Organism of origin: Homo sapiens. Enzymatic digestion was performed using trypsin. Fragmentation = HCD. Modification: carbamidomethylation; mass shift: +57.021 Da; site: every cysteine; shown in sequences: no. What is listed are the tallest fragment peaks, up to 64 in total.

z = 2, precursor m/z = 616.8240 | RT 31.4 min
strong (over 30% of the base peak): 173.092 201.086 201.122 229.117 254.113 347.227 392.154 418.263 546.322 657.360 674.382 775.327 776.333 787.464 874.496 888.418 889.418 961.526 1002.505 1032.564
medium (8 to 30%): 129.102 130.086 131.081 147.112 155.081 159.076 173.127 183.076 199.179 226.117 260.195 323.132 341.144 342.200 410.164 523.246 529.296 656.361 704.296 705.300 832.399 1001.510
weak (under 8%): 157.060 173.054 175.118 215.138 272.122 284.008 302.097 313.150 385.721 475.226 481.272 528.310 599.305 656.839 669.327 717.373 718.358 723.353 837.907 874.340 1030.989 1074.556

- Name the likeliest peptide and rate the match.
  {"Q[Deamidated]AASSLQQASLK": "very strong"}

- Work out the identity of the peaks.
  m/z 129.102: y1-H2O
m/z 130.086: y1-NH3
m/z 131.081: int(AS-CO)
m/z 147.112: y1
m/z 159.076: int(AS)
m/z 173.092: a2
m/z 173.127: int(SL-CO)
m/z 183.076: b2-H2O
m/z 201.086: b2
m/z 201.122: int(SL)
m/z 254.113: b3-H2O
m/z 260.195: y2
m/z 272.122: b3
m/z 341.144: b4-H2O
m/z 347.227: y3
m/z 385.721: y7-NH3++
m/z 418.263: y4
m/z 481.272: y9++
m/z 528.310: y5-H2O
m/z 529.296: y5-NH3
m/z 546.322: y5
m/z 657.360: y6-NH3
m/z 674.382: y6
m/z 787.464: y7
m/z 874.496: y8
m/z 961.526: y9
m/z 1032.564: y10

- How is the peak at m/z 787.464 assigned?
  Ion: y7. m/z: 787.464. Corresponds to the last 7 residues (LQQASLK), charge 1+.

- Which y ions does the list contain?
  y1, y2, y3, y4, y5, y6, y7, y8, y9 and y10.